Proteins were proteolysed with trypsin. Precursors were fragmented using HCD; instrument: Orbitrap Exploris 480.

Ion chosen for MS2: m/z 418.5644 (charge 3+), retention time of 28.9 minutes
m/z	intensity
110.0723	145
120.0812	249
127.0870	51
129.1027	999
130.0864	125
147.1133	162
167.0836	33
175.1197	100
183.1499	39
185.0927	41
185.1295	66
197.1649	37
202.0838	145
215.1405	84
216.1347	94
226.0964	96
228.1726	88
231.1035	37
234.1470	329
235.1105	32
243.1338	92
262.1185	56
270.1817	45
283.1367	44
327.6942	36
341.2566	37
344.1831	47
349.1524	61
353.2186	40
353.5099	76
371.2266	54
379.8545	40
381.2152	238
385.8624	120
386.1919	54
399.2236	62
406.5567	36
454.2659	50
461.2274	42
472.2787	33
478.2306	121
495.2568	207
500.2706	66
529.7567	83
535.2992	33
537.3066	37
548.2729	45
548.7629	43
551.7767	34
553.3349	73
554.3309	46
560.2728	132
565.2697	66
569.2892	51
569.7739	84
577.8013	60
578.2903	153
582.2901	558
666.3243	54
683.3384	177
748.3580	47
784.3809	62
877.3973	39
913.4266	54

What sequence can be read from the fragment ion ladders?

In neutral form, the 3+ precursor at m/z 418.5644 has a mass of 1252.671 Da.

y fragments, read from the C-terminus, starting with one water and one proton (19.018):
y1 147.1133: +128.0955 = K
y2 234.1470: +87.0337 = S
y3 381.2152: +147.0682 = F
y4 495.2568: +114.0416 = N
y5 582.2901: +87.0333 = S
y6 683.3384: +101.0483 = T
y7 784.3809: +101.0425 = T
y8 913.4266: +129.0457 = E
MH+ exceeds the last y ion by 340.25, corresponding to residues left unassigned

For the b series, read from the N-terminus and start from a proton (1.007):
b2 228.1726: +227.1653 = a gap (could be K + V, in either order)
b3 341.2566: +113.0840 = L/I

Reading, N- to C-terminus: (227.1653 Da)LETTSNFSK (unresolved stretches are given as masses). Leu and Ile weigh the same, so both are written L.

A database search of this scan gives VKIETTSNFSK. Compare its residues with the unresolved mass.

The gap of 227.1653 is VK, calculated 227.163.
Total: 1252.666 Da calculated, 1252.671 Da from the precursor.

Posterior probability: 0.99
Peak annotations:
129.1027 → y1-H2O
582.2901 → y5
234.1470 → y2
120.0812 → F immonium
381.2152 → y3
495.2568 → y4
683.3384 → y6
147.1133 → y1
202.0838 → int SN
130.0864 → y1-NH3
478.2306 → y4-NH3
216.1347 → y2-H2O
243.1338 → int IE
228.1726 → b2
215.1405 → int IE-CO
553.3349 → b5-H2O
565.2697 → y5-NH3
784.3809 → y7
349.1524 → int SNF
577.8013 → y10(2+)
262.1185 → int NF
913.4266 → y8
569.2892 → y10-NH3(2+)
344.1831 → int IET
283.1367 → y5-NH3(2+)
341.2566 → b3
327.6942 → b6-H2O(2+)
472.2787 → int KIET
235.1105 → int FS